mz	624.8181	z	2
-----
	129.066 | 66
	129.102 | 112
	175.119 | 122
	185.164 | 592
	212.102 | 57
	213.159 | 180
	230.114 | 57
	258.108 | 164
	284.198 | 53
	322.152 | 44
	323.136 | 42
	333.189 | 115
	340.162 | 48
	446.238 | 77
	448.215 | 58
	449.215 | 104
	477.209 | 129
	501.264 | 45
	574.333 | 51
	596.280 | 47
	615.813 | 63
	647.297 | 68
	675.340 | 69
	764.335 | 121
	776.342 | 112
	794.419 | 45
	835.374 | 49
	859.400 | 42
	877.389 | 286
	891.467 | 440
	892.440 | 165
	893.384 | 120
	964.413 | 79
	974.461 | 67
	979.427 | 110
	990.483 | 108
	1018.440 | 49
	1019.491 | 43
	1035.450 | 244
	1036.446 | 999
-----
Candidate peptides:
- QTQPGYANTLR [high, 99%]
Modified residues: none; Calculated monoisotopic mass: 1247.6258 Da; Precursor error: -3.4 ppm; Share of listed intensity explained: 18%; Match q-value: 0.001; Species: Homo sapiens; Cleavage: one end was not made by the enzyme; Residues whose order the peaks leave open: Q1-T2, G5-Y6, A7-L10
Marked peaks:
y1: 175.119
b2-H2O: 212.102
b2: 230.114
b3-H2O: 340.162
y8 2+: 446.238
y9-H2O 2+: 501.264
y5: 574.333
parent-H2O 2+: 615.813
y7: 794.419
y8: 891.467

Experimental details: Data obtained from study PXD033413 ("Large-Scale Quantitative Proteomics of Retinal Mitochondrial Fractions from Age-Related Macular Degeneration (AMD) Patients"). Taxon: Homo sapiens. Experimental condition: material: retinal pigment epithelium, organelle-enriched fraction; clinical group: early AMD (Minnesota Grading System stage 2). The proteins were cleaved with trypsin. Analysis was carried out on Orbitrap Fusion Lumos.